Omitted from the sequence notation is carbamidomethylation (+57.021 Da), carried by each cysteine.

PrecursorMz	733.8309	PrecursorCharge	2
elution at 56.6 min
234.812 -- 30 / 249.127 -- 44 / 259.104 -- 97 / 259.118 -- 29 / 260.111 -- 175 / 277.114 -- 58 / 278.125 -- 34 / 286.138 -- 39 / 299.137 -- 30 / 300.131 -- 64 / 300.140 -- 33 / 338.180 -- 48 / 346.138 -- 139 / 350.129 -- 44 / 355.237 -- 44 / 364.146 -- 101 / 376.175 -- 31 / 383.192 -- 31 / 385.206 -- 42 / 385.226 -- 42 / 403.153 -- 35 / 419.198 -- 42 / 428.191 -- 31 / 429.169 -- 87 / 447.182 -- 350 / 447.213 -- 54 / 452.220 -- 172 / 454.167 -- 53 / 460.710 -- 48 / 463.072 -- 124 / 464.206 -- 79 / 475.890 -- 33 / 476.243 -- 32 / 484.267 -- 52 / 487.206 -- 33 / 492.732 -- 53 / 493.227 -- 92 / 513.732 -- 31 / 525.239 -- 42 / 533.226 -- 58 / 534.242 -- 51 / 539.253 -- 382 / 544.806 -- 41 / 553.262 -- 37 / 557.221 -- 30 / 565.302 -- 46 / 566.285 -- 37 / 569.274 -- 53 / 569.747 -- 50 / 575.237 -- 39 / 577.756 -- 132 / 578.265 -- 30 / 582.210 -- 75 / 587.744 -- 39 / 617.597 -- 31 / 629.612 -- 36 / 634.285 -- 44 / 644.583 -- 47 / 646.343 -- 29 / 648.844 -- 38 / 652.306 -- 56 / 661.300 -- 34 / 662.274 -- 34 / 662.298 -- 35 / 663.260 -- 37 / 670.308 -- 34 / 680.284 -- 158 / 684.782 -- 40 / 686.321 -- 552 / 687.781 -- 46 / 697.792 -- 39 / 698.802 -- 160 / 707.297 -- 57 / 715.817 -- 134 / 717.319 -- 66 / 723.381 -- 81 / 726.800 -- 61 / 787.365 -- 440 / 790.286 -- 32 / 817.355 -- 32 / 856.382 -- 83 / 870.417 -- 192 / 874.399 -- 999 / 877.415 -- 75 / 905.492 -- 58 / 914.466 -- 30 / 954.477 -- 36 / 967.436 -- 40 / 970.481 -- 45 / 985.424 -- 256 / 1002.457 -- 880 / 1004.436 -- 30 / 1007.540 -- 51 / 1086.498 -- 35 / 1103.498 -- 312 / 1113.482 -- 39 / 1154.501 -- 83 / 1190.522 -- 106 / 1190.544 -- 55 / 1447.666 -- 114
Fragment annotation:
- 259.10: b(2)-H2O
- 277.11: b(2)
- 338.18: y(2)
- 346.14: b(3)-H2O
- 364.15: b(3)
- 447.18: b(4)-H2O
- 452.22: y(3)
- 492.73: y(8)-H2O++
- 539.25: y(4)
- 575.24: b(5)-H2O
- 662.27: b(6)-H2O
- 663.26: b(6)-NH3
- 680.28: b(6)
- 686.32: y(5)
- 787.37: y(6)
- 856.38: y(7)-H2O
- 874.40: y(7)
- 985.42: y(8)-NH3
- 1002.46: y(8)
- 1103.50: y(9)
- 1190.54: y(10)
Proposed sequence: [Acetyl]-SFSTQSTFSNYR, 99%
Formula: C64H91N17O23
Monoisotopic mass: 1465.6474 Da
Precursor error: -0.1 ppm
Explained intensity: 55%
Bond coverage: 9 of 11
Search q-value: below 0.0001
Measured neutral mass: 1465.647 Da
Residues whose order the peaks leave open: S1-F2, Y11-R12

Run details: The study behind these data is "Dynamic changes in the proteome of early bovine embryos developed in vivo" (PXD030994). In terms of species, the sample is from Bos taurus. Enzymatic digestion was performed using trypsin. The peptides were measured on timsTOF Pro.